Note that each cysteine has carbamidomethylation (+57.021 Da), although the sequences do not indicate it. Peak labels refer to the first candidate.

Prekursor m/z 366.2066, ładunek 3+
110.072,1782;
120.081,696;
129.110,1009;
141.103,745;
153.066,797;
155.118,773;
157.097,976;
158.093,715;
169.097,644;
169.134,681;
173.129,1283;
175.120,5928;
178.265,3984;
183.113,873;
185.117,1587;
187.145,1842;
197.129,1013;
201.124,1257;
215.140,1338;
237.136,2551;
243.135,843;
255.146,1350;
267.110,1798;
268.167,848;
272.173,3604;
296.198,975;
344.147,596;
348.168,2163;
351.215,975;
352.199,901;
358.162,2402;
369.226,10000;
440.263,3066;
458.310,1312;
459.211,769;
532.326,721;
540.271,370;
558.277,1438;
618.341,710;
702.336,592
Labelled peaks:
  175.120 y1 +R
  272.173 y2 +P
  369.226 y3 +P
  185.117 y3 2+
  440.263 y4 +A
  201.124 b2 +VT
  558.277 b5 +IED
  158.093 y1-NH3
  255.146 y2-NH3
  351.215 y3-H2O
  352.199 y3-NH3
  183.113 b2-H2O
  296.198 b3-H2O
  540.271 b5-H2O
  173.129 a2
  141.103 int. AP-CO
  169.097 int. AP
  187.145 int. TI-CO
  197.129 int. TI-H2O
  215.140 int. TI
  243.135 int. IE
  268.167 int. VAP
  344.147 int. EDV
  358.162 int. IED
  459.211 int. TIED
What it could be:
- VTIEDVAPPR [99%]
Modifications: none; Molecular formula: C48H81N13O16; Calculated monoisotopic mass: 1095.5924 Da; Matched intensity: 69%; Backbone bonds with an ion: 6 of 9; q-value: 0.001; From protein: Protein HflK (hflK, Q2K6H0); Residues: 228-237; Organism: Rhizobium etli; Observed mass: 1095.598 Da; Order taken from the database: V1-T2, I3-D5

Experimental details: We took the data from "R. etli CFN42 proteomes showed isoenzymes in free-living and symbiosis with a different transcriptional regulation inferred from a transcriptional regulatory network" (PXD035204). Sample species: Rhizobium etli CFN 42. Protease used: trypsin. The fragmentation method was HCD, and the measurements were made on LTQ.